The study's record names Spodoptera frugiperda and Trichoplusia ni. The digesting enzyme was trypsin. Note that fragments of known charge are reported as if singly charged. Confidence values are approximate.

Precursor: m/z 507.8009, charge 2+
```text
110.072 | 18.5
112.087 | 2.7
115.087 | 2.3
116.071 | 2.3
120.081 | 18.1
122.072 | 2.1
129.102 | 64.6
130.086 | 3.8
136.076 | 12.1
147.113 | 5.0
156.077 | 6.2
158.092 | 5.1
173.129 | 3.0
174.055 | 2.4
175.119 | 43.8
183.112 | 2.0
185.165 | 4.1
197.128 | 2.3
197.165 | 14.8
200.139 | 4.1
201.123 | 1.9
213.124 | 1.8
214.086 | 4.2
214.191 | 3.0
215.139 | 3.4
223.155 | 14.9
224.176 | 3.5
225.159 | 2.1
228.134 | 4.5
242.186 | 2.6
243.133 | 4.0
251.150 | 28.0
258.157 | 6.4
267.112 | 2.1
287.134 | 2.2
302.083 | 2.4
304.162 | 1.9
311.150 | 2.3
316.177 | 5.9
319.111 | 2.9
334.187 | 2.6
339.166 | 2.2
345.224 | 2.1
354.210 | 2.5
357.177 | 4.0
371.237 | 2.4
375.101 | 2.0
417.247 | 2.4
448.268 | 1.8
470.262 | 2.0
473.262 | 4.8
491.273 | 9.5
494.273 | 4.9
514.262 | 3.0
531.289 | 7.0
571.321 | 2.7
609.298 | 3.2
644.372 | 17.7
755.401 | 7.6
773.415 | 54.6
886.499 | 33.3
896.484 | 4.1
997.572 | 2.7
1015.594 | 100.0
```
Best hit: KIELNLER
Posterior probability: 0.99
Alternatives: none
Chemical formula: C44H79N13O14; Intensity explained: 34%; Bonds covered: 7 of 7; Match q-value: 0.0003; Observed mass: 1013.587 Da; Residues whose order the peaks leave open: none
Fragment matches: {"773.415": "y6", "175.119": "y1", "886.499": "y7", "644.372": "y5", "755.401": "y6-H2O", "531.289": "y4", "158.092": "y1-NH3", "357.177": "internal-ELN", "224.176": "b2-H2O", "514.262": "y4-NH3", "214.191": "a2", "112.087": "imm(R-NH3)", "242.186": "b2", "417.247": "y3", "339.166": "internal-ELN-H2O", "287.134": "y2-NH3", "225.159": "b2-NH3", "470.262": "internal-IELN", "304.162": "y2"}